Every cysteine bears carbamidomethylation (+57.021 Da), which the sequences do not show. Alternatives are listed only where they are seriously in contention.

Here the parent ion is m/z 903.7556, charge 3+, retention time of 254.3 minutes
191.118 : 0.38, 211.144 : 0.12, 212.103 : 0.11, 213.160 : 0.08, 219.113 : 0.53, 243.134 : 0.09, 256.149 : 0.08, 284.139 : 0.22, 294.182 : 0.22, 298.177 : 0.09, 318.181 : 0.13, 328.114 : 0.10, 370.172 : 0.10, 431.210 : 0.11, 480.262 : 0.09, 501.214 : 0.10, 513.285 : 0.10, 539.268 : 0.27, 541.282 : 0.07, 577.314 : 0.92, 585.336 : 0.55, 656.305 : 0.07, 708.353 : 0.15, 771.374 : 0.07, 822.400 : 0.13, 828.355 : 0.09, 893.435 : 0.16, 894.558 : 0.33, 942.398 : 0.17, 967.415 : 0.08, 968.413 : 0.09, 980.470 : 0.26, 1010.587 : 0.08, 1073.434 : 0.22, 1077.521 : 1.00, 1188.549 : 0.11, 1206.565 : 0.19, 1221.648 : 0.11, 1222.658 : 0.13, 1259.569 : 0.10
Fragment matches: 294.182 = y(2), 480.262 = y(3), 577.314 = y(4), 708.353 = y(5), 822.400 = y(6), 893.435 = y(7), 980.470 = y(8), 1077.521 = y(9), 539.268 = y(9)²⁺, 1206.565 = y(10), 219.113 = b(2), 318.181 = b(3), 1259.569 = b(12), 1188.549 = y(10)-H2O, 191.118 = a(2), 211.144 = int PI, 243.134 = int LE, 284.139 = int PW, 298.177 = int PIS, 370.172 = int PSAN, 431.210 = int PWF, 501.214 = int PSANM, 656.305 = int PISGWN(+0.98)
Ranking:
1. AFVPISGWN(+0.98)GDNMLEPSANMPWFK - leaning, 75%
2. AFVPISGWNGDN(+0.98)MLEPSANMPWFK - doubtful, 20%
The fragments leave the site open.
Measured neutral mass: 2708.245 Da

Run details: Sample organism: Homo sapiens. Fragmentation type: HCD.